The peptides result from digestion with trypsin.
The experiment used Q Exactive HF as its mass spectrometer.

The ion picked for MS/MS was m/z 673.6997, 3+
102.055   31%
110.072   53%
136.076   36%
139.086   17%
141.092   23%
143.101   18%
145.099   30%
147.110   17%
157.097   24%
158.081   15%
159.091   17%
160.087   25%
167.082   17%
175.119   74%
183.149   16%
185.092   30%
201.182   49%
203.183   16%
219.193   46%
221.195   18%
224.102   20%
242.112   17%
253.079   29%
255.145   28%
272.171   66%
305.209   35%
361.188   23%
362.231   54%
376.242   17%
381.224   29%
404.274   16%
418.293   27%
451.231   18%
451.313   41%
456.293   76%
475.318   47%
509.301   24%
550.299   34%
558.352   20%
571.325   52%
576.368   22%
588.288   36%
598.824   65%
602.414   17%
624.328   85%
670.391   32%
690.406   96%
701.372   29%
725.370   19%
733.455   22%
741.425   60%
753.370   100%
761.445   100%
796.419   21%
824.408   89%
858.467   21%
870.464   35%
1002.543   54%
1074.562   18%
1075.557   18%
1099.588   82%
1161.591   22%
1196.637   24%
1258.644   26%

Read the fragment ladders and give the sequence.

The uncharged mass of the precursor at m/z 673.6997 (3+) is 2018.077 Da.

The y series is read from the C-terminus and starts from water plus a proton (19.018):
y1 175.119: +156.101 = R
y2 272.171: +97.052 = P
y4 456.293: +184.122 = tentatively A + L/I, order unknown
y5 571.325: +115.032 = D
y6 670.391: +99.066 = V
y7 741.425: +71.034 = A
y8 870.464: +129.039 = E
y10 1074.562: +204.098 = tentatively F + G, order unknown
y11 1161.591: +87.029 = S
y12 1258.644: +97.053 = P
From the last y ion to the whole peptide (MH+): 760.44 = residues not identified by this step

In the b series, reading runs from the N-terminus and begins at a proton (1.007):
b1 362.231: +361.224 = G with the terminal +304.21
b2 475.318: +113.087 = L/I
b3 576.368: +101.050 = T
b4 690.406: +114.038 = N
b5 761.445: +71.039 = A
b 1002.543: +241.098 = residues not identified by this step

The complement of y 1074.562 lies 57.01 from b 1002.543: G
The complement of y 870.464 lies 147.08 from b 1002.543: F

So far the sequence reads [iTRAQ8plex]-GLTNAPSGFEAVD<184.122>PR, with masses in place of the unread parts. I and L are not distinguished.

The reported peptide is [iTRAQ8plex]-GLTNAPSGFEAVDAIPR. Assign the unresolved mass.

184.122 Da is AI, whose residues add up to 184.121.
Whole peptide: calculated 2018.074 Da, measured 2018.077.

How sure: 0.99
Identified fragments: Imm-E = 102.055, y1 = 175.119, internal PSG-H2O = 224.102, internal PSG = 242.112, y2-NH3 = 255.145, y2 = 272.171, b1 = 362.231, y4 = 456.293, b2 = 475.318, b3-H2O = 558.352, y5 = 571.325, b3 = 576.368, y6 = 670.391, b4 = 690.406, a5 = 733.455, y7 = 741.425, b5 = 761.445, y8 = 870.464, b8 = 1002.543, y10 = 1074.562, y10 M+1 = 1075.557, y11 = 1161.591, y12 = 1258.644
Probable second peptide in the scan: [iTRAQ8plex]-GFDEAPPSTLLHFER/3 at m/z 674.02, with y3 = 451.231, b2 = 509.301, y4 = 588.288, b3 = 624.328, y5 = 701.372, b4 = 753.370, b5 = 824.408, y9 = 1099.588, y10 = 1196.637